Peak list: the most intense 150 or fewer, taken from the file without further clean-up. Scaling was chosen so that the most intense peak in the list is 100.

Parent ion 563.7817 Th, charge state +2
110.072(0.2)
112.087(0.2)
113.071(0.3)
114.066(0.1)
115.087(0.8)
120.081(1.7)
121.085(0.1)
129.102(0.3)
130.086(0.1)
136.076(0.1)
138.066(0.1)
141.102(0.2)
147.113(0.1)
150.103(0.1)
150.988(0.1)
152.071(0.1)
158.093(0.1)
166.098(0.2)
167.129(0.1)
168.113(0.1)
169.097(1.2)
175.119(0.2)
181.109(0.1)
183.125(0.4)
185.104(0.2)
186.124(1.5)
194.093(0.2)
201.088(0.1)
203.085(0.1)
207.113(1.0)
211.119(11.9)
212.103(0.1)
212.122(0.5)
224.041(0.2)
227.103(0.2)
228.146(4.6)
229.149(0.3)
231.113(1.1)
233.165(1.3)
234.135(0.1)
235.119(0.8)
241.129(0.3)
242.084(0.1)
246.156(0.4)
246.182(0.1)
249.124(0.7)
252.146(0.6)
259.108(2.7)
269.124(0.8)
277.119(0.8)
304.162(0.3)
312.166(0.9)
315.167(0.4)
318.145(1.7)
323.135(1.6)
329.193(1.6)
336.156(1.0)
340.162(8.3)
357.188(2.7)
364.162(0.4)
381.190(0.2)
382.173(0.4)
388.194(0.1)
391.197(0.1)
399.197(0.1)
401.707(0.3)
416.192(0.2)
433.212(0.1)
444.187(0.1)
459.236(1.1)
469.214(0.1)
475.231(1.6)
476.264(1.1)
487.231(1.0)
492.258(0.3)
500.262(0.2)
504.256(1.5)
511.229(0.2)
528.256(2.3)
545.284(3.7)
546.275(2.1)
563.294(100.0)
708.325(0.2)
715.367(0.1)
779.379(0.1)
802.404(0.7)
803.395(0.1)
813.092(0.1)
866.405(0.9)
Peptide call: FISAM[+15.9949]KEER (confidence 0.90)
PTMs: oxidation on M5
Theoretical neutral mass: 1125.5488 Da
Precursor mass error: +0.0 ppm
Share of listed intensity explained: 3%
Cleavages seen: 4 of 8
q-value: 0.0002
From protein: 6-phosphogluconate dehydrogenase, NADP(+)-dependent, decarboxylating (gndA, P80859)
Location: 288-296
Organism: Bacillus subtilis
Peak labels:
* 120.081 = imm. F
* 233.165 = a2
* 866.405 = y7
* 802.404 = y7-CH4SO
* 304.162 = y2
* 175.119 = y1
* 112.087 = imm. R-NH3
* 158.093 = y1-NH3
* 779.379 = y6
* 121.085 = imm. F isotope

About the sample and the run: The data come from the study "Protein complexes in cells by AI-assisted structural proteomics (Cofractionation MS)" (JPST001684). This sample is of Bacillus subtilis subsp. subtilis str. 168 origin. The sample: strain: 168. Digestion of the proteins employed trypsin. The spectra were recorded on Q Exactive.